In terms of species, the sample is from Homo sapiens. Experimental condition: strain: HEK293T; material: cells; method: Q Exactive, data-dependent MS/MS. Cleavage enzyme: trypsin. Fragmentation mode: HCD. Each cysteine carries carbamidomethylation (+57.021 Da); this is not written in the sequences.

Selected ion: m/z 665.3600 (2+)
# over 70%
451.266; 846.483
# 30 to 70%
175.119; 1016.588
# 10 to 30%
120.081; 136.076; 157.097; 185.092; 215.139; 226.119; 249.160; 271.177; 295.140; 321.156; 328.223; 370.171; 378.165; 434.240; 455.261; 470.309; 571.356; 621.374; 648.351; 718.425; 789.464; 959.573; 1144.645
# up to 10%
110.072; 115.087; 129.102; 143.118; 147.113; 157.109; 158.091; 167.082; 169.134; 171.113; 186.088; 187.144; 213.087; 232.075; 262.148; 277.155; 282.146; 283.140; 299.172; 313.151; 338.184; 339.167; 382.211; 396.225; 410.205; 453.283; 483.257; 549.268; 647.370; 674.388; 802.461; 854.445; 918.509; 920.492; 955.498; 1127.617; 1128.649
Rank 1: SPQGLGAFTPVVR at M+1 - 0.90
Modifications: none | Molecular formula: C60H97N17O17 | Monoisotopic mass: 1327.7248 Da | Intensity explained: 57% | Bond coverage: 9 of 12 | Protein's organism: Homo sapiens | Neutral mass: 1328.705 Da (M+1 peak)
Peaks accounted for: 120.08 = immonium F; 143.12 = int GL-28; 157.10 = a2; 157.11 = y1-18; 158.09 = y1-17; 167.08 = b2-18; 171.11 = int GL; 175.12 = y1; 185.09 = b2; 186.09 = int QG; 226.12 = int PQ; 283.14 = int PQG; 295.14 = b3-18; 299.17 = int QGL; 313.15 = b3; 370.17 = b4; 396.23 = int PQGL; 453.28 = y4-17; 455.26 = a5; 470.31 = y4; 483.26 = b5; 571.36 = y5; 718.43 = y6; 789.46 = y7; 846.48 = y8; 959.57 = y9; 1016.59 = y10; 1127.62 = y11-17; 1144.65 = y11